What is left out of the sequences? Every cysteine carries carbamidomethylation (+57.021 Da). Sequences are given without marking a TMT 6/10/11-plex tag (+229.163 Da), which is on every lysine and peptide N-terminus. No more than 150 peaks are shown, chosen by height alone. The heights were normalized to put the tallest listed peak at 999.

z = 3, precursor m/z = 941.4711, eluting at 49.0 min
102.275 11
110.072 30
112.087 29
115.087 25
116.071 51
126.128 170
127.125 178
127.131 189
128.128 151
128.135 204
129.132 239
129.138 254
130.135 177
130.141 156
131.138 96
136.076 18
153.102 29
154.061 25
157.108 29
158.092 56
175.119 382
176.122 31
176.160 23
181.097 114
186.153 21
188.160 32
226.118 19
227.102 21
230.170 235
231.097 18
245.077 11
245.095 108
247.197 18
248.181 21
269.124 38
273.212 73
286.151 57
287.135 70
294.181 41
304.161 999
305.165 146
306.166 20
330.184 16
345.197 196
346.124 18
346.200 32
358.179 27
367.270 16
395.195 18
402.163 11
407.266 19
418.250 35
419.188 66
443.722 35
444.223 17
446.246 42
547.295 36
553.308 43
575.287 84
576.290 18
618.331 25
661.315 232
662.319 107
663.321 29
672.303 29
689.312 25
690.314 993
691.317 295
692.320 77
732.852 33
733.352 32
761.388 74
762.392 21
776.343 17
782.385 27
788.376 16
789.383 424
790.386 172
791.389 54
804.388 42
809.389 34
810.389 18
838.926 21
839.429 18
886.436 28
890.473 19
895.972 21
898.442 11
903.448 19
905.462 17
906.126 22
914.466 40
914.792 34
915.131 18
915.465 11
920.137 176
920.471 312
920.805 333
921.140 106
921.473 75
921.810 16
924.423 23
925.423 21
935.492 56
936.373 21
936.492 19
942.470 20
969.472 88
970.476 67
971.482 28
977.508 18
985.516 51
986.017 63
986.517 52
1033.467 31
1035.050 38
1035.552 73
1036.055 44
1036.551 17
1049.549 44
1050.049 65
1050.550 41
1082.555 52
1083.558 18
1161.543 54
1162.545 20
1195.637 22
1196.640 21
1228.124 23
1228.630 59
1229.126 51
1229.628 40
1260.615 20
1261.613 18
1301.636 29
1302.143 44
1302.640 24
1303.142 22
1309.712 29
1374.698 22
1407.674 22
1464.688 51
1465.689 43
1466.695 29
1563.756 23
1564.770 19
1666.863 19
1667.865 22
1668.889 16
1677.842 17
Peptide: DTEDVPM(ox)ILVGNKCDLEDER
Confidence: 99%
Molecular formula: C112[13C]8H198N28[15N]2O43S2
Precursor mass error: +1.2 ppm
Explained intensity: 78%
Neutral mass: 2821.391 Da
Ion assignments: y2 304.16, b4 690.31, b5 789.38, y1 175.12, p-CH4SO+++ iso2 920.81, p-CH4SO+++ iso1 920.47, b4 iso1 691.32, reporter ion 129.14, reporter ion 129.13, whole tag 230.17, y5 661.32, reporter ion 128.14, b1 345.20, reporter ion 127.13, reporter ion 127.13, reporter ion 130.14, p-CH4SO+++ 920.14, b5 iso1 790.39, reporter ion 126.13, reporter ion 130.14, reporter ion 128.13, y2 iso1 305.17, int. PM(ox) 245.10, a4 662.32, p-CH4SO+++ iso3 921.14, reporter ion 131.14, b7-CH4SO 969.47, b3 575.29, b4 iso2 692.32, a5 761.39, y2-NH3 287.14, b7-CH4SO iso1 970.48, y3 419.19, y2-H2O 286.15, y1-NH3 158.09, b5 iso2 791.39, b8-CH4SO 1082.56, y10 1464.69, y10 iso1 1465.69, b2 446.25, a3 547.30, a2 418.25, y10++ 732.85, y10++ iso1 733.35, b1 iso1 346.20, b7 1033.47, y1 iso1 176.12, b4-H2O 672.30, a4 iso1 663.32, y10 iso2 1466.70, imm. R-NH3 112.09, y1-H2O 157.11, b7-CH4SO iso2 971.48, b6 886.44, int. PM(ox)I 358.18, y11++ 782.39, y11 1563.76, y9 1407.67, b9-CH4SO 1195.64, y12++ 838.93, y7 936.37, b9-CH4SO iso1 1196.64, a5 iso1 762.39, y2 iso2 306.17, y11 iso1 1564.77, int. TED 346.12, b8-CH4SO iso1 1083.56, int. TE 231.10, b3 iso1 576.29, y12++ iso1 839.43, y6 776.34, y3-NH3 402.16, int. ED 245.08

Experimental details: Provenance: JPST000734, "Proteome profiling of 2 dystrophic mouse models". The sample derives from Mus musculus. The proteins were cleaved with trypsin. Tandem mass spectra were obtained on Q Exactive by means of HCD fragmentation.